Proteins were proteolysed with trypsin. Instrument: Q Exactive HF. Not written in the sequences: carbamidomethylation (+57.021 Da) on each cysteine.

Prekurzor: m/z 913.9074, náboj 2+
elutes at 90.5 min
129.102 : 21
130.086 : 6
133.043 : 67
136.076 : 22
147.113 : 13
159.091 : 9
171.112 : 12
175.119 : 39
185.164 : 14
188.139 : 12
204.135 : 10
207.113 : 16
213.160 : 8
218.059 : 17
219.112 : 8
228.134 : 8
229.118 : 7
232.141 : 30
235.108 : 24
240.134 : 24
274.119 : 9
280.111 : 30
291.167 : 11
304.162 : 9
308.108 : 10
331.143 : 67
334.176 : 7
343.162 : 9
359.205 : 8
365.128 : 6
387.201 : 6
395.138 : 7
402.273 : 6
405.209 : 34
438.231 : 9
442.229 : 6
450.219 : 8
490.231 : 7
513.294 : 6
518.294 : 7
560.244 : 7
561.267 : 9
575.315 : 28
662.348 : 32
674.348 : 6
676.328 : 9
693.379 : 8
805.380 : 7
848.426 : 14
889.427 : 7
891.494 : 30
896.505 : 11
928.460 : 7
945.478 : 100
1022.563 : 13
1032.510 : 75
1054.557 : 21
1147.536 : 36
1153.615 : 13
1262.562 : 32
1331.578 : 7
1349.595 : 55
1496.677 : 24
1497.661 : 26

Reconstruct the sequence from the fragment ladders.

At charge 2+, a precursor m/z of 913.9074 gives a neutral mass of 1825.800 Da.

y-ion series, C-terminus onward, starting at 19.018 (water plus a proton):
y1 175.119: +156.101 = R
y2 304.162: +129.043 = E
y3 405.209: +101.047 = T
y4 518.294: +113.085 = L/I
y5 575.315: +57.021 = G
y6 662.348: +87.033 = S
y7 848.426: +186.078 = W
y8 945.478: +97.052 = P
y9 1032.510: +87.032 = S
y10 1147.536: +115.026 = D
y11 1262.562: +115.026 = D
y12 1349.595: +87.033 = S
y13 1496.677: +147.082 = F
From the last y ion up to MH+: 330.13 = unidentified residues

For the b series, read from the N-terminus and start from a proton (1.007):
b2 171.112: +170.105 = a gap that fits A + V, or G + L/I (order open)
b3 331.143: +160.031 = C(+57.02)

Reading, N- to C-terminus: [gap 170.105]CFSDDSPWSGLTER (unresolved stretches are given as masses). Each L may be isoleucine.

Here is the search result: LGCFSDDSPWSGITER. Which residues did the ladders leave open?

170.105 = LG (calculated 170.106)
Its calculated mass is 1825.794 Da, and the precursor gives 1825.800.

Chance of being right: 99%
Fragment matches:
mz,ion
175.12,y1
304.16,y2
405.21,y3
518.29,y4
575.32,y5
662.35,y6
848.43,y7
945.48,y8
1032.51,y9
1147.54,y10
1262.56,y11
1349.60,y12
1496.68,y13
171.11,b2
331.14,b3
387.20,y3-H2O
928.46,y8-NH3
1331.58,y12-H2O
207.11,FS-CO internal
218.06,GC internal
235.11,FS internal
274.12,WS internal
280.11,CF-CO internal
308.11,CF internal
365.13,GCF internal
395.14,CFS internal
133.04,imm. C(cam)
159.09,imm. W